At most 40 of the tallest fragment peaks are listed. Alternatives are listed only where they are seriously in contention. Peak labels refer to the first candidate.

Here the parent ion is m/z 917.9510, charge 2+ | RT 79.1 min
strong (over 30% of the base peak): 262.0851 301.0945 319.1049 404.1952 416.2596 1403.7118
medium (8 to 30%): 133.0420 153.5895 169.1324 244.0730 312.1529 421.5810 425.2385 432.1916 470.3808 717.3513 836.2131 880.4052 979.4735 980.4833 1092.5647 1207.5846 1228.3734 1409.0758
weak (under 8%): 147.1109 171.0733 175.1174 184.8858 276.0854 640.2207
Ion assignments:
  175.1174 y1
  416.2596 y4
  717.3513 y7
  880.4052 y8
  979.4735 y9
  1092.5647 y10
  1207.5846 y11
  1403.7118 y13
  262.0851 b2
  319.1049 b3
  432.1916 b4
  244.0730 b2-H2O
  301.0945 b3-H2O
  133.0420 a1
  404.1952 a4
  312.1529 PVD internal
  425.2385 LPVD internal
Possible sequences: {"C[Carbamidomethyl]TGLPVDIVYGEDGIAR": 0.99}
PTMs: carbamidomethylation on C1
Elemental formula: C79H127N21O27S
Precursor mass error: -3.1 ppm
Share of listed intensity explained: 81%
Protein's organism: Nitrospira moscoviensis

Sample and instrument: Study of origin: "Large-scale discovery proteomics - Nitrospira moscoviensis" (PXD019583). Source organism: Nitrospira moscoviensis. The sample: run type: fraction series; strain: M-1; genome: NZ_CP011801.1; material: cells; medium: NOB mineral salts medium with nitrite; setting: membrane bioreactor, steady state; extract: soluble protein fraction, high pH reversed-phase fractionated; fraction: high pH fraction 4. Proteolysis was carried out with trypsin. The instrument was Q Exactive.